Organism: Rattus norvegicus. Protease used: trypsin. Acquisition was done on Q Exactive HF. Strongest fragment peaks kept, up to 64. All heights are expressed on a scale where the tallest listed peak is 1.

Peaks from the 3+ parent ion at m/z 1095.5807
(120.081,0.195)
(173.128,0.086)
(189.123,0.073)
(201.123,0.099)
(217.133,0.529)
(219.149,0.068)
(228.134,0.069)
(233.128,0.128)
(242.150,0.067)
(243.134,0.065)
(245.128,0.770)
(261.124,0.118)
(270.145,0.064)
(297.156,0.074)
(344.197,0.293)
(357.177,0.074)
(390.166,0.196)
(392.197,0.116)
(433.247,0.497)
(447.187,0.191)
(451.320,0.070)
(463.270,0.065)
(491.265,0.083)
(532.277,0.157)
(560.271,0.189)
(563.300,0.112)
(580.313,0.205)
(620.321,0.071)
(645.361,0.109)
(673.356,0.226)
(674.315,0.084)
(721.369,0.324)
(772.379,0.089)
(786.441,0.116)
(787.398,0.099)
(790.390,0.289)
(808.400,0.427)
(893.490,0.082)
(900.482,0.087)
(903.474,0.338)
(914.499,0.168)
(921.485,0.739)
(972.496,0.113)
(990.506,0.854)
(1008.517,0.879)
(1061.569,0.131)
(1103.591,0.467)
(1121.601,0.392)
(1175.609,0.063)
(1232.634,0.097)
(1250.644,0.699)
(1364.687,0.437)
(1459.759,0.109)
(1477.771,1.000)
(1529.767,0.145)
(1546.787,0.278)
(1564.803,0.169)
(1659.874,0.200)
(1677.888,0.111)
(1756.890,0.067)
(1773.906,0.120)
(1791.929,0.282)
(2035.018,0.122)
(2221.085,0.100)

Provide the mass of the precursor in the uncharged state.
The value is 3283.720 Da, the product of (m/z − 1.00728) and 3.

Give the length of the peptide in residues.
Its length is 27 residues.

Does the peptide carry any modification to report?
Yes, the peptide has a TMTpro tag on the N-terminus.

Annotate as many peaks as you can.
{"120.081": "Imm-F", "173.128": "int. SL-CO", "189.123": "y2", "201.123": "int. SL", "217.133": "int. FP-CO", "228.134": "int. NL", "233.128": "int. PY-CO", "242.150": "int. LQ", "243.134": "int. LE", "245.128": "int. FP", "261.124": "int. PY", "344.197": "int. PFV", "357.177": "int. LEN", "390.166": "int. PYE", "392.197": "int. FPF", "433.247": "y4", "447.187": "int. PYEG", "491.265": "int. FPFV", "560.271": "int. PYEGL", "563.300": "b2", "580.313": "y5", "620.321": "b3", "673.356": "int. PYEGLL", "721.369": "b4", "790.390": "b5-H2O", "808.400": "b5", "893.490": "a6", "903.474": "b6-H2O", "921.485": "b6", "990.506": "b7-H2O", "1008.517": "b7", "1103.591": "b8-H2O", "1121.601": "b8", "1232.634": "b9-H2O", "1250.644": "b9", "1364.687": "b10", "1459.759": "b11-H2O", "1477.771": "b11", "1546.787": "b12-H2O", "1564.803": "b12", "1659.874": "b13-H2O", "1677.888": "b13", "1773.906": "b14-H2O", "1791.929": "b14", "2035.018": "b16-NH3", "2221.085": "b18-NH3"}

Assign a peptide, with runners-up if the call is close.
#1 [+304.2071]-EEGTSLSLENLSLNPYEGLLLQFPFVA (very high, 99%)

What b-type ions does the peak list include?
b2, b3, b4, b5, b6, b7, b8, b9, b10, b11, b12, b13 and b14.

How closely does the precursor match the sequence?
The error is +0.4 ppm, given a calculated m/z of 1095.5802.